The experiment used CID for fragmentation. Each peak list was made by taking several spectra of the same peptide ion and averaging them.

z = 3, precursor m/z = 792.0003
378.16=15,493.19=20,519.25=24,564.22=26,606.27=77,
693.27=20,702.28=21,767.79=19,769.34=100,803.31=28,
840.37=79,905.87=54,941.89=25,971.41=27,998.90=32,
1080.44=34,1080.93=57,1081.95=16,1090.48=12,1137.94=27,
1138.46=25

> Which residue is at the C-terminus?
R, that is, arginine.

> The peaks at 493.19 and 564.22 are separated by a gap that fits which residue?
The separation is 71.03, consistent with alanine (A) at residue mass 71.04.

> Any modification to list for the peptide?
Yes, the peptide is modified: carbamidomethylation on C10.

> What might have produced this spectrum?
VDYDAPGHWC[Carbamidomethyl]TTMAYSADGTR
Probability correct: 99%

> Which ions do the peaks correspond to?
519.25 [y5], 606.27 [y6 +S], 769.34 [y7 +Y], 840.37 [y8 +A], 971.41 [y9 +M], 905.87 [y16^2+], 998.90 [y18^2+ +DA], 1080.44 [y19^2+ +Y], 1137.94 [y20^2+ +D], 378.16 [b3 +VDY], 493.19 [b4 +D], 564.22 [b5 +A], 702.28 [b12^2+], 767.79 [b13^2+ +M], 803.31 [b14^2+ +A], 693.27 [b12-H2O^2+], 1080.93 [y19^2+ isotope], 1138.46 [y20^2+ isotope]

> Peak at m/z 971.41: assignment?
m/z 971.41 is labelled y9, which refers to the last 9 residues (MAYSADGTR), charge 1+.

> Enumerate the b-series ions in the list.
b3, b4, b5, b12, b13 and b14.

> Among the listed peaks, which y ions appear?
y5, y6, y7, y8, y9, y16, y18, y19 and y20.